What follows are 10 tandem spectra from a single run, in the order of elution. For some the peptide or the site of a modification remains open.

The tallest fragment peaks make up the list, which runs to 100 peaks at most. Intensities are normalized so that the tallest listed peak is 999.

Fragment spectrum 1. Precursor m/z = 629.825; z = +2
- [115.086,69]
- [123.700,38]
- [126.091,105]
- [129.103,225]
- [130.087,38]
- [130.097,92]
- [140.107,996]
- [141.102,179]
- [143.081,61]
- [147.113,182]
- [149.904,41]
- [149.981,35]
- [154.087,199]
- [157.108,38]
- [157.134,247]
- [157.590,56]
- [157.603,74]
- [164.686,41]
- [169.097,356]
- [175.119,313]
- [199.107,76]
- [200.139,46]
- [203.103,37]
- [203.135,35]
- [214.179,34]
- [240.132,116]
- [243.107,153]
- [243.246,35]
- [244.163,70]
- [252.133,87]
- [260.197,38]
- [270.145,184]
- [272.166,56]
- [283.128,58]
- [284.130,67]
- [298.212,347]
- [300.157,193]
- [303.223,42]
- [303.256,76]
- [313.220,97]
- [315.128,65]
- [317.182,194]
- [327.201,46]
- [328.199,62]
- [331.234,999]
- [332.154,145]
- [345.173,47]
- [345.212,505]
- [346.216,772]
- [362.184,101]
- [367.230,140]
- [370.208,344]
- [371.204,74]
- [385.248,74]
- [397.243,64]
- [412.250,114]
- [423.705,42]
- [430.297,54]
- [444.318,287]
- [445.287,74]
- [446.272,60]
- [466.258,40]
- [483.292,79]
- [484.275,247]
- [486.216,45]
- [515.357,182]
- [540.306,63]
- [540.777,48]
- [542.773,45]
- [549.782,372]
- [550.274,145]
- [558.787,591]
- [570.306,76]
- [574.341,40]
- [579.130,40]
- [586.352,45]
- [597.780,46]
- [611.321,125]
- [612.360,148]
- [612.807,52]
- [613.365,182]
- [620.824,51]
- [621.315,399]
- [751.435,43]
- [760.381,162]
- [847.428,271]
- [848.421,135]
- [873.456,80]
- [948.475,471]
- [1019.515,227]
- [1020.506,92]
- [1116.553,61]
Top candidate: AAPATSEGQSK[+56.0262]R
Posterior probability: 0.90
Formula: C51H87N17O20 | Monoisotopic mass: 1257.6313 Da | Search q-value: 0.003 | Taxon: Homo sapiens
Fragment matches: y10++ at 558.787, y8 at 948.475, p-NH3++ at 621.315, y10-H2O++ at 549.782, y1 at 175.119, y7 at 847.428, y9 at 1019.515, internal PAT at 270.145, y10-NH3++ at 550.274, b3 at 240.132, internal PAT-H2O at 252.133, a2 at 115.086, internal EGQ at 315.128, b2 at 143.081, y10 at 1116.553, y3 at 446.272, p-H2O++ at 620.824, b11++ at 542.773, internal PATSE at 486.216, y4 at 574.341, y1-H2O at 157.108

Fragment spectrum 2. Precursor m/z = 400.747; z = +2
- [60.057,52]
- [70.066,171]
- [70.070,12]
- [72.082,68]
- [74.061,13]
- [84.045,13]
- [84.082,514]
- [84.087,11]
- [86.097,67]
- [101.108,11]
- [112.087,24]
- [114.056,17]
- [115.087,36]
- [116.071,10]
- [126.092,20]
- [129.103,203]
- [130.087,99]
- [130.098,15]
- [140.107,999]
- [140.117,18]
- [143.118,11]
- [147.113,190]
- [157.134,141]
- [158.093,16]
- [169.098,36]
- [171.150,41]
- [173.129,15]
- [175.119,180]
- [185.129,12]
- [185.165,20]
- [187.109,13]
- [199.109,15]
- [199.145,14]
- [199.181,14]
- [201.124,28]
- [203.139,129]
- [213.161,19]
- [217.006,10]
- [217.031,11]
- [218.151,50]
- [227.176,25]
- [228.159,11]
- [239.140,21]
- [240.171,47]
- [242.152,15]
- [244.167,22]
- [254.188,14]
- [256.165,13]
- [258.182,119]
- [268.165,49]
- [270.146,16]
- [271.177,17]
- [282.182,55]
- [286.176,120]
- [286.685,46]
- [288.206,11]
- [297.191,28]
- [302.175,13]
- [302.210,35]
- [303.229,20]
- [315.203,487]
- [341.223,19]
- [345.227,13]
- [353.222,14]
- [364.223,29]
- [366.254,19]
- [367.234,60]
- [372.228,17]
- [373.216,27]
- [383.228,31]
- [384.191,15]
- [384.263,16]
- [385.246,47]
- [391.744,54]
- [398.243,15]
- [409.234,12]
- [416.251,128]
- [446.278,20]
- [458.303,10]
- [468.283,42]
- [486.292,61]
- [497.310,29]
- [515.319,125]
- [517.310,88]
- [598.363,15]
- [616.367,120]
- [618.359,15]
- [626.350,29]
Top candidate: K[+56.0262]TVTPAK
Posterior probability: 0.85
Not ruled out: [+56.0262]-KTVTPAK (0.05)
Positional isomers that this scan does not fully resolve.
Formula: C36H65N9O11 | Monoisotopic mass: 799.4804 Da | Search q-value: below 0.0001 | Taxon: Homo sapiens
Fragment matches (top candidate): immonium K-NH3 at 84.082, y3 at 315.203, y1-H2O at 129.103, y1 at 147.113, immonium P at 70.066, a1 at 157.134, y4 at 416.251, y5 at 515.319, y6 at 616.367, b2 at 286.176, a2 at 258.182, y1-NH3 at 130.087, immonium V at 72.082, b4 at 486.292, b3-H2O at 367.234, p-H2O++ at 391.744, y2 at 218.151, b2-H2O at 268.165, b3 at 385.246, b4-H2O at 468.283, y5-H2O at 497.310, y2-NH3 at 201.124, y3-H2O at 297.191, internal TPA at 270.146, y4-H2O at 398.243, immonium T at 74.061, immonium K at 101.108

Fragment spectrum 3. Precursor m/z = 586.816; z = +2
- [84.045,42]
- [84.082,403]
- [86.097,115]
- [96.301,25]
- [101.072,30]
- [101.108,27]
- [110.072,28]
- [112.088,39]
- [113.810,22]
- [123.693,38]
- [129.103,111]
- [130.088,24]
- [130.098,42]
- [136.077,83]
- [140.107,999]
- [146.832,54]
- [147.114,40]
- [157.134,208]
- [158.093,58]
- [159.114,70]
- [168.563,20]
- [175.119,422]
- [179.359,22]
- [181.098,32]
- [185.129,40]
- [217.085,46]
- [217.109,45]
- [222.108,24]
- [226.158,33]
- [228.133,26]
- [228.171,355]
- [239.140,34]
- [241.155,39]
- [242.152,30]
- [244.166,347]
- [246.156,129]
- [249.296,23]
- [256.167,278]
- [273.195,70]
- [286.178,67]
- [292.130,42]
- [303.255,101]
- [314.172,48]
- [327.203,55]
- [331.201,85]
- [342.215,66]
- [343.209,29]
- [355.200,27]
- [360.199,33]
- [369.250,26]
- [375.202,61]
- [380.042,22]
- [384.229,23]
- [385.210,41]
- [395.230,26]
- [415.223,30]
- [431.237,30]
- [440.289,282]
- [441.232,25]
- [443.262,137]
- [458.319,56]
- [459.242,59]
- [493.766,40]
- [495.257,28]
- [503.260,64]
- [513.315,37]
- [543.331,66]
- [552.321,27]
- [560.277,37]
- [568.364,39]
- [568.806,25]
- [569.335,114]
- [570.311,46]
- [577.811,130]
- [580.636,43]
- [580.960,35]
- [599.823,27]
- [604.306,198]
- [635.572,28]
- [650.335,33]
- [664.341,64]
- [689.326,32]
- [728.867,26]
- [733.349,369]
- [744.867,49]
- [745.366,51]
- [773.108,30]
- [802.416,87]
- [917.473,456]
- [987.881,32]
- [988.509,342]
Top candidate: K[+56.0262]AK[+56.0262]ETQEAR
Posterior probability: 0.75
Not ruled out: [+56.0262]-KAK[+56.0262]ETQEAR (0.10)
Positional isomers that this scan does not fully resolve.
Taxon: Homo sapiens
Fragment matches (top candidate): y7 at 917.473, y1 at 175.119, y6 at 733.349, a2 at 228.171, y8 at 988.509, b3 at 440.289, b2 at 256.167, a1 at 157.134, y5 at 604.306, p-H2O++ at 577.811, y2 at 246.156, b4 at 569.335, internal K[+56.0262]E-CO at 286.178, y4 at 503.260, y3 at 375.202, y7++ at 459.242, y1-NH3 at 158.093, internal K[+56.0262]E at 314.172, immonium E-H2O at 84.045, internal AK[+56.0262]E at 385.210, immonium R-NH3 at 112.088, b2-NH3 at 239.140, immonium Q at 101.072, internal K[+56.0262]ET at 415.223

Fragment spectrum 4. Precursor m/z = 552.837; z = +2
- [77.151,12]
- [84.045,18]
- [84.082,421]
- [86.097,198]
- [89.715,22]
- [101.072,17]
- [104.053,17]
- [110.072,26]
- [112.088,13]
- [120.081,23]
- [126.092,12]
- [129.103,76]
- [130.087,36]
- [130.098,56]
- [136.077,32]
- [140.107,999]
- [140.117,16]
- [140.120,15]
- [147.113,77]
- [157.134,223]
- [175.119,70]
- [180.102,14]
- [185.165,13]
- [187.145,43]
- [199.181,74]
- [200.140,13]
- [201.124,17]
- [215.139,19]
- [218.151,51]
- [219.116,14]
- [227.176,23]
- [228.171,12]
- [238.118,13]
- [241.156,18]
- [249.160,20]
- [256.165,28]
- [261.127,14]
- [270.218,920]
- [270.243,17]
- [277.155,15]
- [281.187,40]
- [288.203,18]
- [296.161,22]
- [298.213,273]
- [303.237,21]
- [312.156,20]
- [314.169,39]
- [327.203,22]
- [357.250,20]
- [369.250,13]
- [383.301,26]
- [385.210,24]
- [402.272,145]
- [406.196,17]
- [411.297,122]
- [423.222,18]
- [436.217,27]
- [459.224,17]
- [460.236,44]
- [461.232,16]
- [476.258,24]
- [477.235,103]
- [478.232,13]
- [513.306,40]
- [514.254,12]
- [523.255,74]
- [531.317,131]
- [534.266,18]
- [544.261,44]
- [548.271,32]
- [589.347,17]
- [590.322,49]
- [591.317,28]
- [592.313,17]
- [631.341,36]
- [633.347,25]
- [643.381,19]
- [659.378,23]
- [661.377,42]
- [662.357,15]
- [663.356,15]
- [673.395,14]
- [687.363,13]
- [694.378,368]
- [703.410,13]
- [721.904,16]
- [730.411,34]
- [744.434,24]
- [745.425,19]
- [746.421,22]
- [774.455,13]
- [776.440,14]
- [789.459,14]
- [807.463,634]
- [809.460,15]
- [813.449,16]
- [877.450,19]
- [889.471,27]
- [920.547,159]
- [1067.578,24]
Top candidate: K[+56.0262]LIYEK[+56.0262]AK
Posterior probability: 0.90
Formula: C53H89N11O14 | Monoisotopic mass: 1103.6590 Da | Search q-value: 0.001 | Taxon: Homo sapiens
Fragment matches: a2 at 270.218, y6 at 807.463, immonium K-NH3 at 84.082, y5 at 694.378, b2 at 298.213, a1 at 157.134, immonium L/I at 86.097, y7 at 920.547, y3 at 402.272, y4 at 531.317, b3 at 411.297, internal YEK[+56.0262] at 477.235, y1 at 147.113, y1-H2O at 129.103, internal LI-CO at 199.181, y2 at 218.151, internal IYEK[+56.0262] at 590.322, b2-NH3 at 281.187, y4-H2O at 513.306, internal EK[+56.0262] at 314.169, y1-NH3 at 130.087, immonium Y at 136.077, internal YEK[+56.0262]A at 548.271, internal K[+56.0262]A at 256.165, a3 at 383.301, internal EK[+56.0262]A at 385.210, internal LI at 227.176, internal EK[+56.0262]-H2O at 296.161, internal IY-CO at 249.160, immonium E-H2O at 84.045, internal IYE at 406.196, internal YEK[+56.0262]-H2O at 459.224, y2-NH3 at 201.124, internal IY at 277.155, y6-H2O at 789.459, y2-H2O at 200.140, b5 at 703.410, internal K[+56.0262]A-CO at 228.171

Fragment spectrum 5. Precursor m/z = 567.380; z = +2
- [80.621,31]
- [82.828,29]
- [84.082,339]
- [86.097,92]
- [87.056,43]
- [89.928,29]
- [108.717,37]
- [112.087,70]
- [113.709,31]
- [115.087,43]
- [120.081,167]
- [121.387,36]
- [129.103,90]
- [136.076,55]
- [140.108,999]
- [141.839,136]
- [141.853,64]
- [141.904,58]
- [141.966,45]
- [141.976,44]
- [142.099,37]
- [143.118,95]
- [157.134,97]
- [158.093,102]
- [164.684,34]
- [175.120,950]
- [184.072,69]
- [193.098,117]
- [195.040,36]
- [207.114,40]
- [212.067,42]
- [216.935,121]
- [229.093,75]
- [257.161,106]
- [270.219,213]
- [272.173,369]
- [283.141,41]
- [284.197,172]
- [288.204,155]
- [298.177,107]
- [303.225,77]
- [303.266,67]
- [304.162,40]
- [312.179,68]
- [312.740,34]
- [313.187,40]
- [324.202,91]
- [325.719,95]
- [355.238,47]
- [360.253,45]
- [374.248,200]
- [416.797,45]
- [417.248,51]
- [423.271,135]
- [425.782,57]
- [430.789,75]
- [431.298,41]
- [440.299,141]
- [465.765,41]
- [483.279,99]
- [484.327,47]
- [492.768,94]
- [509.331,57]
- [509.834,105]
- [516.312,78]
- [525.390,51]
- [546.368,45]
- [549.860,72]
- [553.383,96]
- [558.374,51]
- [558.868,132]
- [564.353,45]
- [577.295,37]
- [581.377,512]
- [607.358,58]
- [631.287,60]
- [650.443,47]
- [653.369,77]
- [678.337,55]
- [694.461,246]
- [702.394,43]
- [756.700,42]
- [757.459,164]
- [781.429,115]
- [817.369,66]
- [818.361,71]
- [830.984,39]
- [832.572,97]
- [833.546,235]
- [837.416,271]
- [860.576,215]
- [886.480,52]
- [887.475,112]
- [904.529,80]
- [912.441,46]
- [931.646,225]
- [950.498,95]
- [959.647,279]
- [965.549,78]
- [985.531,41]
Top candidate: VK[+56.0262]RLPPIVR
Posterior probability: 0.90
Formula: C53H96N16O11 | Monoisotopic mass: 1132.7444 Da | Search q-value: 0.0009 | Taxon: Homo sapiens
Fragment matches: y1 at 175.120, y5 at 581.377, b8 at 959.647, y6 at 694.461, y7-NH3 at 833.546, a8 at 931.646, b7 at 860.576, b6++ at 374.248, b2 at 284.197, b3 at 440.299, b3-NH3 at 423.271, p-NH3++ at 558.868, y2-NH3 at 257.161, y1-NH3 at 158.093, a7 at 832.572, b4 at 553.383, b5++ at 325.719, immonium L/I at 86.097, b7++ at 430.789, immonium R-NH3 at 112.087, y8-NH3++ at 509.331, y7++ at 425.782, a4 at 525.390, p-H2O++ at 558.374, y4 at 484.327, b5 at 650.443, y5-NH3 at 564.353

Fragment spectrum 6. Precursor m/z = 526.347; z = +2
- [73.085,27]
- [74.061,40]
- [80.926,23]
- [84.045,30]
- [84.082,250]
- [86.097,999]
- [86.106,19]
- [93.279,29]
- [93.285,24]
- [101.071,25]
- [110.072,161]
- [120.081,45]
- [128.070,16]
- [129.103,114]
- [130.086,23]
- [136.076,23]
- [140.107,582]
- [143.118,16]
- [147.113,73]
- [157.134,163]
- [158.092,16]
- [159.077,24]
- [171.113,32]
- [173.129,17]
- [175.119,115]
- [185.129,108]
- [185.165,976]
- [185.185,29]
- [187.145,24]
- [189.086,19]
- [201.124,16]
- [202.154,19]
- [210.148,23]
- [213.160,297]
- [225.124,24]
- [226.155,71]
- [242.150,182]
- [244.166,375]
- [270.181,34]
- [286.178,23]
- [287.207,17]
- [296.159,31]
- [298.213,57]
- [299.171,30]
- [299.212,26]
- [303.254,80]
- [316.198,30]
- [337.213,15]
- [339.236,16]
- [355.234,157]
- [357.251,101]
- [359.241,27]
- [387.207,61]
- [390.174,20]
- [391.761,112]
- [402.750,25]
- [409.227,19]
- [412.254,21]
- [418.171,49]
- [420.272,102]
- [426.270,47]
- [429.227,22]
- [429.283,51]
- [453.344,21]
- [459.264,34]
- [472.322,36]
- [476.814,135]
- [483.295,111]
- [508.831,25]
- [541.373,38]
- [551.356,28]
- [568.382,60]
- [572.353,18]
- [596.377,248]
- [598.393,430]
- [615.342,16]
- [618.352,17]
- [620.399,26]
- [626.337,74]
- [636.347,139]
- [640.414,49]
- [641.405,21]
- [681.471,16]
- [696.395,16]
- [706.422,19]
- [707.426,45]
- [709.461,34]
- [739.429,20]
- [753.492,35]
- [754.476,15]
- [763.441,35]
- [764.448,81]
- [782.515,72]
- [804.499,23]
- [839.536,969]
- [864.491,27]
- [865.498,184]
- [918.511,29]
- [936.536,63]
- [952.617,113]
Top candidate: VLGK[+56.0262]GK[+56.0262]LPK
Posterior probability: 0.90
Formula: C50H90N12O12 | Monoisotopic mass: 1050.6801 Da | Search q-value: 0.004 | Taxon: Homo sapiens
Fragment matches: immonium L/I at 86.097, a2 at 185.165, y7 at 839.536, y5 at 598.393, y2 at 244.166, b2 at 213.160, immonium K-NH3 at 84.082, internal GK[+56.0262] at 242.150, internal LGK[+56.0262] at 355.234, y8++ at 476.814, y1-H2O at 129.103, y8 at 952.617, y6++ at 391.761, internal GK[+56.0262]GK[+56.0262] at 483.295, y7++ at 420.272, y3 at 357.251, y1 at 147.113, y6 at 782.515, y2-H2O at 226.155, internal K[+56.0262]L at 298.213, internal K[+56.0262]GK[+56.0262] at 426.270, y4 at 541.373, b3 at 270.181, internal LG at 171.113, internal GK[+56.0262]G at 299.171, y1-NH3 at 130.086, internal LGK[+56.0262]G at 412.254, internal LG-CO at 143.118

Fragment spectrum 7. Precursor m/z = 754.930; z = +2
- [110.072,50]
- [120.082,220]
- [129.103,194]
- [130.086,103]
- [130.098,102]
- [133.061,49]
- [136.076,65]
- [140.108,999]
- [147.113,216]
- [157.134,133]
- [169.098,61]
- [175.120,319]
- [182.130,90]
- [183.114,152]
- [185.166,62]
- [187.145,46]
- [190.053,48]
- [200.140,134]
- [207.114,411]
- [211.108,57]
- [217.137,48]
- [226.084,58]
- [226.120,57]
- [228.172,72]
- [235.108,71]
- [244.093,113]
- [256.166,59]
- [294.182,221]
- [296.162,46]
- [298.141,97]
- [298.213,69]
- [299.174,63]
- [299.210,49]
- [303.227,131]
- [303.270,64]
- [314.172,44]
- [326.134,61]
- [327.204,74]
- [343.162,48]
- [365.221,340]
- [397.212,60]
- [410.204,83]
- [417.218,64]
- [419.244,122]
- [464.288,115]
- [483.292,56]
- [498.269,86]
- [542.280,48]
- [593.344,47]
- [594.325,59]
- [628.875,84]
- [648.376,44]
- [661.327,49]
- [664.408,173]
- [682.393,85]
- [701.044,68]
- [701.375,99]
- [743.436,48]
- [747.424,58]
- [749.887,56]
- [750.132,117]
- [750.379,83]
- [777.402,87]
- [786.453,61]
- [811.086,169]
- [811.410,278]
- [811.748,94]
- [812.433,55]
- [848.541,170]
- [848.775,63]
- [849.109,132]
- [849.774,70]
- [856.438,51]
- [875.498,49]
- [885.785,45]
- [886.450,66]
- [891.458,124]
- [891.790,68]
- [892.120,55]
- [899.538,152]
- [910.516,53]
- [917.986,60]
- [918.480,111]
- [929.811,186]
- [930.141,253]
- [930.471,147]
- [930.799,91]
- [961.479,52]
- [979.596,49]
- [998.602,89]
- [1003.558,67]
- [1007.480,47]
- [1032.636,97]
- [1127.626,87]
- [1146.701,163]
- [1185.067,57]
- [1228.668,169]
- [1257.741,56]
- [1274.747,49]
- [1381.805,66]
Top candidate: SFQNK[+56.0262]K[+56.0262]SLVAFK
Posterior probability: 0.90
Formula: C71H113N17O19 | Monoisotopic mass: 1507.8399 Da | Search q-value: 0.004 | Taxon: Homo sapiens
Fragment matches: a2 at 207.114, y3 at 365.221, y2 at 294.182, immonium F at 120.082, y1 at 147.113, y1-H2O at 129.103, y6 at 664.408, y7 at 848.541, y9 at 1146.701, y4 at 464.288, y1-NH3 at 130.086, y8 at 1032.636, b9-NH3 at 1127.626, y10-H2O++ at 628.875, b2 at 235.108, internal NK[+56.0262]K[+56.0262] at 483.292, y10-NH3 at 1257.741, b5 at 661.327, y10 at 1274.747

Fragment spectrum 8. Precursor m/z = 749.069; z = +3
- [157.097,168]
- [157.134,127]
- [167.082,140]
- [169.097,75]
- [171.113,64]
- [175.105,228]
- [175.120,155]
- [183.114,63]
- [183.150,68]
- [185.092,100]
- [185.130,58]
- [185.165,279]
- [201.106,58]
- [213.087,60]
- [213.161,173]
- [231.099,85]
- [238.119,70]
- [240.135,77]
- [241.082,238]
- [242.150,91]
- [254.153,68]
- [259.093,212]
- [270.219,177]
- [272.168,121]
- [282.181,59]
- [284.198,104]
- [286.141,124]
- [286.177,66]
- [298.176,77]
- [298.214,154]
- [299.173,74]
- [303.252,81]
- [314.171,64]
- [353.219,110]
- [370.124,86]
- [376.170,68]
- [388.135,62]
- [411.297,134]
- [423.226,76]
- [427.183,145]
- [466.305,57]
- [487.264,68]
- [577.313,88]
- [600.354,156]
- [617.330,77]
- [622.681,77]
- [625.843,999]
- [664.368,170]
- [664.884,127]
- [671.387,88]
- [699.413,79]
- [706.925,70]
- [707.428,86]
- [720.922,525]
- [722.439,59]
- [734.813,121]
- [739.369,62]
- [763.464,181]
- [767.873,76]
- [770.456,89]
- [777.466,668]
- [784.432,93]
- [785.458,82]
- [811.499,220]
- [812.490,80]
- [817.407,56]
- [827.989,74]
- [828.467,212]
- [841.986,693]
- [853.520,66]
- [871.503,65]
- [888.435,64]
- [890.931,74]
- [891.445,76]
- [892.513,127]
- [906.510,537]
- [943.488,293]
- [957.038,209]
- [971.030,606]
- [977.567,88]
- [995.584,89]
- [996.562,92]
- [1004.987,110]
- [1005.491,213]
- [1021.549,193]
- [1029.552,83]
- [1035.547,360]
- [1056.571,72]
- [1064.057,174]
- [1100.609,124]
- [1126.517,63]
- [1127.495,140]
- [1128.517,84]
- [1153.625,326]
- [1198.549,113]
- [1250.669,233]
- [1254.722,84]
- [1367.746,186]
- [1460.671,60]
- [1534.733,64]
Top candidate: VRIAYPSLREAALLEEEEGV isolated at M+1
Posterior probability: 0.90
Formula: C99H162N26O33 | Monoisotopic mass: 2243.1798 Da | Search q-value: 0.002 | Taxon: Homo sapiens
Fragment matches: b15++ at 841.986, b14++ at 777.466, b17++ at 971.030, b16++ at 906.510, b13++ at 720.922, b18++ at 1035.547, y2 at 175.105, b19++ at 1064.057, b12++ at 664.368, y2-H2O at 157.097, internal ALL at 298.214, y3-H2O at 286.141, internal EEE-H2O at 370.124, internal PSL at 298.176, internal EEE at 388.135

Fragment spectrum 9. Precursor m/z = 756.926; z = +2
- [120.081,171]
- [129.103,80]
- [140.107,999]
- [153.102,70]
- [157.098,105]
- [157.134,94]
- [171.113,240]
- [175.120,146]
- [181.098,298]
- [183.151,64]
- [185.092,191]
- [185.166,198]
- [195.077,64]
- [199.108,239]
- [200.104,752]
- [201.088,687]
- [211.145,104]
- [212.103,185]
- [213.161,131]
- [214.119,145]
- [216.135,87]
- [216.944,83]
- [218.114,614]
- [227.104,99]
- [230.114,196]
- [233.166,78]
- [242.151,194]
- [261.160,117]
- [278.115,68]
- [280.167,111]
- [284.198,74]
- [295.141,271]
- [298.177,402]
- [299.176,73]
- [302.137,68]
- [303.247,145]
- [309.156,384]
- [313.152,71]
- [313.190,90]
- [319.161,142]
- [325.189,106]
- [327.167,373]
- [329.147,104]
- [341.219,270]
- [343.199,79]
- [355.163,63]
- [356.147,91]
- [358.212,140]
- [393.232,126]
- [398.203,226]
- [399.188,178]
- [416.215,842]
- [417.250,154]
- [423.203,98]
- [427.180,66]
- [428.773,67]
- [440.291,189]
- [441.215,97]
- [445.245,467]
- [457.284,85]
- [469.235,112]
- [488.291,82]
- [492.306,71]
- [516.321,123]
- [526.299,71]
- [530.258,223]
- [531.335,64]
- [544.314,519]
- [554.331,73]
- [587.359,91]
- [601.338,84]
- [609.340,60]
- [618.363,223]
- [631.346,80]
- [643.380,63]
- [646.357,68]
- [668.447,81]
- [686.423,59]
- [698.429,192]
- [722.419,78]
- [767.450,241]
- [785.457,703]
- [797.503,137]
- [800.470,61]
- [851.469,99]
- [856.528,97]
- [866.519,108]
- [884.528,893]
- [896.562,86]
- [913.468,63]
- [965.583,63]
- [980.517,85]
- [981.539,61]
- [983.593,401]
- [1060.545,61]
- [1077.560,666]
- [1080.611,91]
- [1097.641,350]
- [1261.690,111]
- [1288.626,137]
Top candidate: SPLFVGK[+56.0262]VVNPTQA
Posterior probability: 0.90
Formula: C70H113N17O20 | Monoisotopic mass: 1511.8348 Da | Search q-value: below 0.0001 | Taxon: Bos taurus
Fragment matches: b8 at 884.528, y4 at 416.215, y2-H2O at 200.104, b7 at 785.457, y2-NH3 at 201.088, y2 at 218.114, b5 at 544.314, b4 at 445.245, b3 at 298.177, b9 at 983.593, internal PTQ-H2O at 309.156, internal PTQ at 327.167, b10 at 1097.641, internal PT-H2O at 181.098, internal NPT-H2O at 295.141, internal VGK[+56.0262] at 341.219, b7-H2O at 767.450, internal PT-CO at 171.113, internal PT at 199.108, y4-H2O at 398.203, y5 at 530.258, internal TQ at 230.114, internal GK[+56.0262] at 242.151, internal PLFVGK[+56.0262] at 698.429, b2 at 185.092, internal VGK[+56.0262]V at 440.291, internal NP at 212.103, y4-NH3 at 399.188, immonium F at 120.081, a4 at 417.250, internal VN at 214.119, y3 at 319.161, internal PLF at 358.212, b7++ at 393.232, a5 at 516.321, internal LF at 261.160, b3-H2O at 280.167, b8-H2O at 866.519, a2 at 157.098, internal PL at 211.145, a8 at 856.528, b10-NH3 at 1080.611, internal VVN at 313.190, internal PLFV at 457.284, b6 at 601.338, internal FVGK[+56.0262] at 488.291, internal LF-CO at 233.166, internal K[+56.0262]V at 284.198, b9++ at 492.306, internal NPT at 313.152, b5-H2O at 526.299, y3-NH3 at 302.137, internal PL-CO at 183.151, b9-H2O at 965.583

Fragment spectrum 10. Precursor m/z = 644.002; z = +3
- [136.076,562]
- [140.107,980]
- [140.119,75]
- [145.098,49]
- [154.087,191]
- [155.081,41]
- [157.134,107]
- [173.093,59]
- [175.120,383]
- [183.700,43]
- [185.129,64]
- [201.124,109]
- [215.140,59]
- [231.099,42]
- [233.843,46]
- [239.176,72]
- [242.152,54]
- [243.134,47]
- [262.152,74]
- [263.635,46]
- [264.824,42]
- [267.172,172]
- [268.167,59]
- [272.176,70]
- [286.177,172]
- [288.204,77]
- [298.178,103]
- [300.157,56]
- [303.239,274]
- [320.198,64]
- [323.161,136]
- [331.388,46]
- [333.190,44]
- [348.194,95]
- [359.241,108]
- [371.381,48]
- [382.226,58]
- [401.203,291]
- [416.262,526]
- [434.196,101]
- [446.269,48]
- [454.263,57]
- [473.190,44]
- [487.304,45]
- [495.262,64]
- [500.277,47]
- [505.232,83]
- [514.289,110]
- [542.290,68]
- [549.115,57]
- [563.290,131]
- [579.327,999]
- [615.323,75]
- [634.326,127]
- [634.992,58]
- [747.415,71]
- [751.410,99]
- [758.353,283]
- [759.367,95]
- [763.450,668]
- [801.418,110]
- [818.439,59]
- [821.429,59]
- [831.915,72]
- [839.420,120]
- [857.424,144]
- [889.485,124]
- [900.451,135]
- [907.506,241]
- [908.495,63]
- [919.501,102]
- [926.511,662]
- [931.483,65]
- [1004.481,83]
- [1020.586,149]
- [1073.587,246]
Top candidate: TK[+56.0262]DIEDVFYK[+56.0262]YGAIR
Posterior probability: 0.90
Formula: C90H136N20O27 | Monoisotopic mass: 1928.9884 Da | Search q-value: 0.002 | Taxon: Homo sapiens
Fragment matches: y5 at 579.327, y6 at 763.450, y7 at 926.511, immonium Y at 136.076, y4 at 416.262, y1 at 175.120, b3 at 401.203, b6 at 758.353, y8 at 1073.587, b2 at 286.177, b7 at 857.424, b7-H2O at 839.420, b4 at 514.289, y3 at 359.241, internal AI-CO at 157.134, internal YK[+56.0262] at 348.194, b8 at 1004.481, y2 at 288.204, internal AI at 185.129, internal FYK[+56.0262] at 495.262, internal YK[+56.0262]-CO at 320.198, b2-H2O at 268.167, internal IE-CO at 215.140, y6++ at 382.226, internal K[+56.0262]D at 300.157, internal GAI at 242.152, internal IE at 243.134, internal DIED at 473.190

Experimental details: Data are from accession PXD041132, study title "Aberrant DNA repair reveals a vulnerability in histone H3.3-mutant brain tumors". Organism of origin: Homo sapiens. Recorded for this sample: strain: U2OS; material: cells (histone gel bands from total extract). Peptides were produced with trypsin as the protease. MS instrument: Q Exactive HF | fragmentation: HCD.